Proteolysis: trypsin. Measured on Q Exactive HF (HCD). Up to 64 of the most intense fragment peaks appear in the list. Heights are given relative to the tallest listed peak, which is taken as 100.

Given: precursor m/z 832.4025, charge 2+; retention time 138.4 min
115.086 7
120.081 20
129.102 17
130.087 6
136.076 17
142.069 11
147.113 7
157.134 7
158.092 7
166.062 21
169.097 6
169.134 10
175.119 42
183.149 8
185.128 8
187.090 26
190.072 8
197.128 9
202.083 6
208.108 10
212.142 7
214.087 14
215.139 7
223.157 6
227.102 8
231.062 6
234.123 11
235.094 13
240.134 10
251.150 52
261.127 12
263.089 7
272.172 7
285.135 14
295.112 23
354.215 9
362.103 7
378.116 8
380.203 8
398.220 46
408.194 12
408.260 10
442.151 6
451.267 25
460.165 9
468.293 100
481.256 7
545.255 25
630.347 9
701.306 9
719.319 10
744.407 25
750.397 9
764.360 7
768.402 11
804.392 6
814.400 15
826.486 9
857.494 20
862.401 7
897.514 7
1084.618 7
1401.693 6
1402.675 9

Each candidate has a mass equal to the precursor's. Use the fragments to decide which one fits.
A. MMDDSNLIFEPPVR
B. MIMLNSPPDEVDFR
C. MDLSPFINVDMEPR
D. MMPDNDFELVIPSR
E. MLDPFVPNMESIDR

Option A, MMDDSNLIFEPPVR. Matching b and y ions: 8 for A, 1 for B, 3 for C, 3 for D and 1 for E.

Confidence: secure
Peak labels:
ion	m/z
y(1)+	175.12
y(4)+	468.29
y(6)+	744.41
y(7)+	857.49
y(9)+	1084.62
y(12)+	1401.69
b(2)+	263.09
b(3)+	378.12
y(1)-NH3+	158.09
y(3)-NH3+	354.22
y(4)-NH3+	451.27
a(2)+	235.09
int(MDD)	362.10
imm. F	120.08